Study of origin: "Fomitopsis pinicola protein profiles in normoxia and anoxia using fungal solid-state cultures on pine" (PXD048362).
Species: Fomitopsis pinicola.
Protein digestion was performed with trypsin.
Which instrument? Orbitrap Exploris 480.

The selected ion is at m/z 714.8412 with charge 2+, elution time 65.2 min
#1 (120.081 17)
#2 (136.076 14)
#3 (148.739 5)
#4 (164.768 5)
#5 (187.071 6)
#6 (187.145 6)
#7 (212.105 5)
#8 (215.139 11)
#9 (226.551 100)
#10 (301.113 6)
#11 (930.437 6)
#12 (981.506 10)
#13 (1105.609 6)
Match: DANFNTFETTIR
Conf.: 90%
Runners-up: none found
Molecular formula: C62H93N17O22
Monoisotopic mass: 1427.6681 Da
Precursor error: -0.2 ppm
Backbone bonds with an ion: 3 of 11
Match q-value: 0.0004
Protein: alpha-1,2-Mannosidase (FOMPIDRAFT_158032, S8DN03)
Location: 132-143
Observed mass: 1427.668 Da
Peak assignments:
imm. F: 120.08
b2: 187.07
b3: 301.11
y8: 981.51